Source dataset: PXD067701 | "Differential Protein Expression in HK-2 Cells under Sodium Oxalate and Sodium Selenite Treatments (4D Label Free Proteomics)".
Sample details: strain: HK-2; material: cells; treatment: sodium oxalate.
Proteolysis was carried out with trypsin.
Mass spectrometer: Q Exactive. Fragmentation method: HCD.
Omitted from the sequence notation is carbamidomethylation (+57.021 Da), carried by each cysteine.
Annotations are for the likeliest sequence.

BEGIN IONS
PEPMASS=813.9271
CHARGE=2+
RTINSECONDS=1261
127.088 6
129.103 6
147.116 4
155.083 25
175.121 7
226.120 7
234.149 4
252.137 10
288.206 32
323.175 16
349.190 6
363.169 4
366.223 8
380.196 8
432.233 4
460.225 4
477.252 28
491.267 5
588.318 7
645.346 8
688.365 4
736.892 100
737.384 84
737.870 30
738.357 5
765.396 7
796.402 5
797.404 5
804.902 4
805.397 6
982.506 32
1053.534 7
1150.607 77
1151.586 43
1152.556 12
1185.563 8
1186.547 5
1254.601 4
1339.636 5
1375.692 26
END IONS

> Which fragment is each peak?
[(127.09, "a2"), (155.08, "b2"), (175.12, "y1"), (226.12, "int. PQ"), (252.14, "b3"), (288.21, "y2"), (323.18, "int. PPQ"), (349.19, "b4"), (380.20, "int. GPPQ"), (460.23, "b5-NH3"), (477.25, "b5"), (491.27, "int. PPQPA"), (588.32, "y5"), (645.35, "b7"), (688.37, "y13²⁺"), (736.89, "y14²⁺"), (765.40, "y15²⁺"), (796.40, "b9-NH3"), (982.51, "y9"), (1053.53, "y10"), (1150.61, "y11"), (1339.64, "b14"), (1375.69, "y13")]

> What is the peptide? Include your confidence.
PGPPQPAPAPEGQDLR (firm, 99%)

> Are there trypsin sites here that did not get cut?
No, none.

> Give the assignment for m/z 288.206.
m/z 288.206: y2, the last 2 residues (LR), charge 1+.

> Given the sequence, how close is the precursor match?
We calculate m/z 813.9154, so the error is +14.4 ppm.

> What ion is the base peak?
mz=736.892; ion=y14²⁺; description=the last 14 residues (PPQPAPAPEGQDLR), charge 2+